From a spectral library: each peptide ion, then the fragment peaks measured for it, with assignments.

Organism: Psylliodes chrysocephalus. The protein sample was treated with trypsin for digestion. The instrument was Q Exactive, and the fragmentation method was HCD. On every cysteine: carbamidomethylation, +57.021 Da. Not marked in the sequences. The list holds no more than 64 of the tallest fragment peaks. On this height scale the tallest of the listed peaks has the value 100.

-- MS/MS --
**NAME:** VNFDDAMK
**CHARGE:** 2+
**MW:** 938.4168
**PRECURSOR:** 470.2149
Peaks
70.066(4)
72.081(48) immonium V
74.061(9)
84.045(3)
84.081(6) immonium K-NH3
86.097(21)
101.071(4)
110.072(3)
117.578(3)
117.588(2)
120.081(16) immonium F
129.102(15) y(1)-H2O
130.087(4) y(1)-NH3
136.076(8)
147.113(20) y(1)
169.098(5)
169.133(5)
173.094(2)
175.120(4)
176.107(3)
177.102(3)
183.149(14)
186.124(4) a(2)
197.092(6) b(2)-NH3
203.118(3)
211.144(53)
214.118(10) b(2)
221.128(100)
233.165(5)
242.186(9)
244.166(2)
249.123(20)
249.156(2)
258.145(2)
260.197(59)
276.156(3)
278.154(4) y(2)
302.098(3) internal DDA
319.211(7)
324.228(33)
342.238(5)
344.146(3)
347.192(5)
349.192(4) y(3)
373.280(9)
375.753(3)
403.657(2)
413.737(5)
419.207(3)
449.169(2) internal FDDA
452.325(4)
462.221(4)
464.218(5) y(4)
500.354(4)
575.338(2)
577.246(11)
579.244(4) y(5)
637.412(2)
671.348(3)
690.330(30)
726.315(9) y(6)
823.334(4) y(7)-NH3
837.399(2)
840.354(6) y(7)
ID confidence: secure, 99%

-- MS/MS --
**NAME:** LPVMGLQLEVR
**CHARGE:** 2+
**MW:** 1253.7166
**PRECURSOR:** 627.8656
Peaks
90.494(2)
102.055(3) immonium E
104.053(3) immonium M
105.053(3)
120.081(15)
129.102(10)
136.076(4)
147.113(4)
155.118(2)
157.097(3)
159.091(8)
169.133(52) internal PV-CO
173.129(4)
175.119(15) y(1)
183.149(35) a(2)
197.128(54) internal PV
201.123(4)
203.119(12)
211.144(65) b(2)
233.165(5)
240.098(2)
249.123(4)
251.122(9)
261.160(2)
274.187(24) y(2)
277.118(4)
279.116(4)
292.202(2) b(3)-H2O
305.126(5)
310.212(29) b(3)
328.168(15) internal PVM
335.107(2)
352.133(5)
365.253(3)
373.219(6)
385.190(5) internal PVMG
403.231(7) y(3)
413.257(4) a(4)
416.212(3)
417.219(4)
434.237(2)
441.256(7) b(4)
470.280(5) a(5)
473.264(4) y(8)²⁺
498.276(6) b(5)
516.313(13) y(4)
571.324(68) y(10)²⁺
571.426(2)
578.329(2)
583.359(2)
644.371(21) y(5)
677.399(2)
736.359(3)
739.415(2) b(7)
757.456(12) y(6)
775.396(2)
814.478(71) y(7)
945.518(100) y(8)
945.744(2)
976.544(5)
977.533(3)
999.476(3)
1044.587(49) y(9)
1141.642(11) y(10)
ID confidence: secure, 99%